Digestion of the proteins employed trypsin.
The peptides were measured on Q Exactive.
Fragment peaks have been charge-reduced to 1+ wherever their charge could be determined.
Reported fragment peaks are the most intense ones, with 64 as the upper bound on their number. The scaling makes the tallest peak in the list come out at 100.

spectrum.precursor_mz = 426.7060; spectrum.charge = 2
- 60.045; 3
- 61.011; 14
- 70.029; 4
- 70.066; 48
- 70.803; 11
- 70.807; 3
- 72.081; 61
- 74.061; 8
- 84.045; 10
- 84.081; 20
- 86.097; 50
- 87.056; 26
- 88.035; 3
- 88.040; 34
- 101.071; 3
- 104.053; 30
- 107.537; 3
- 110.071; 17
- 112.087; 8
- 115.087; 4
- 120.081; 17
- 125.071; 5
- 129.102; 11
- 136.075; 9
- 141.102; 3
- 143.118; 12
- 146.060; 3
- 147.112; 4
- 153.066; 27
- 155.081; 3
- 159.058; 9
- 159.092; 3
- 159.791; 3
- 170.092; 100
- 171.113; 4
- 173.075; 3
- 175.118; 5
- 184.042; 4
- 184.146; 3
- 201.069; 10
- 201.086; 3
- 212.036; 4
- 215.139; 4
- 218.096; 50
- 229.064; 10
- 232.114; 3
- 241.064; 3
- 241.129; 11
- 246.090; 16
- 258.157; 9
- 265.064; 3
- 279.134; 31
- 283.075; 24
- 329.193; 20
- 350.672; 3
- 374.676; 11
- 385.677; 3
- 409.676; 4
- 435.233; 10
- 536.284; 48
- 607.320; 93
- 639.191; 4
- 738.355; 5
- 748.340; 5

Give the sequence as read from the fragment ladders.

With m/z 426.7060 and charge 2+, the precursor has a neutral mass of 851.397 Da.

Start at 19.018 (water plus a proton) and follow the y series from the C-terminus:
y2 279.134: +260.116 = a gap, perhaps L/I + M(+15.99), or P + Y
y3 435.233: +156.099 = R
y4 536.284: +101.051 = T
y5 607.320: +71.036 = A
y6 738.355: +131.035 = M
From the last y ion to the whole peptide (MH+): 114.05 = N

Result: NMATR(260.116 Da), incomplete where a mass is shown.

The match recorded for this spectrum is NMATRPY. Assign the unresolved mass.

260.116: PY, 260.116 by calculation
Whole peptide: calculated 851.396 Da, measured 851.397.

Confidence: very strong, 98%
Peak annotations: y5+ 607.32 | a2+ 218.10 | y4+ 536.28 | imm. P 70.07 | y2+ 279.13 | imm. M 104.05 | a1+ 87.06 | int(ATR) 329.19 | b2+ 246.09 | b2-NH3+ 229.06 | y3+ 435.23 | imm. Y 136.08 | imm. R-NH3 112.09 | imm. T 74.06 | y6+ 738.36